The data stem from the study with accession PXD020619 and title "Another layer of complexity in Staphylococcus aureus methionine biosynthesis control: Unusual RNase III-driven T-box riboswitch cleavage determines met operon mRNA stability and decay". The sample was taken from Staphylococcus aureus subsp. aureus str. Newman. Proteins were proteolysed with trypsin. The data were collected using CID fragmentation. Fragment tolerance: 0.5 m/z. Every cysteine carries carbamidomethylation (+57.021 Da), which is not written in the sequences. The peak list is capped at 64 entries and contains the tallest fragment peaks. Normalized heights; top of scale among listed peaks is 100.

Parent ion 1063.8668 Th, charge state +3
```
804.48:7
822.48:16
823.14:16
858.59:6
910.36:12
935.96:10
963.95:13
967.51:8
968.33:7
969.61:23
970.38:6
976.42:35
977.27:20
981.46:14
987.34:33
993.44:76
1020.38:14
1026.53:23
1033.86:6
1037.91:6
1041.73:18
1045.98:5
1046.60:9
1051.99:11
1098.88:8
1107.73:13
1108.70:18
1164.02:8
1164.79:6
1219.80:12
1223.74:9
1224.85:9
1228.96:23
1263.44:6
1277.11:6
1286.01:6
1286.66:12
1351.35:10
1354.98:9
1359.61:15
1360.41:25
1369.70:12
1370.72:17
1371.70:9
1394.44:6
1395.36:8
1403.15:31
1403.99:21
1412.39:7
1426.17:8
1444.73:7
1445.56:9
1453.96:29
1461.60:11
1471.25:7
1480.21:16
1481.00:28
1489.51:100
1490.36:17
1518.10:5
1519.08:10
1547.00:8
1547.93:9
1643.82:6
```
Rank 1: IVATSFDEIFDGK(+8)DHK(+8)FDYSLYELANK(+8) (very strong)
Modified residues: a heavy SILAC label on K13, a heavy SILAC label on K16 and a heavy SILAC label on K27; Calculated monoisotopic mass: 3188.5768 Da; Matched intensity: 61%; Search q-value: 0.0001; Protein: ATP-dependent 6-phosphofructokinase (pfkA, A6QHN3); Position in protein: 293-319; Organism: Staphylococcus aureus; Precursor neutral mass: 3188.579 Da; Order taken from the database: F6-D7, F10-D14, H15-K16, Y19-S20, L21-A25, N26-K27
Peak annotations:
y25++ 1489.51
y25+++ 993.44
b9 or y16++ 976.42
y25-H2O+++ 987.34
y23++ 1403.15
y24++ 1453.96
y24+++ 969.61
y20++ 1228.96
y26+++ 1026.53
y9 1108.70
b18++ 1041.73
y11 1370.72
y13++ 822.48
y22++ 1359.61
y18++ 1107.73
y20-H2O++ 1219.80
b16++ 910.36
b25++ 1461.60
y23+++ 935.96
y10 1223.74
b14 iso1 1547.93
y11 iso1 1371.70
y19++ 1164.02
b14 1547.00
y24-H2O++ 1444.73
y23-H2O++ 1394.44
y7 858.59
y13 1643.82
y21-H2O++ 1277.11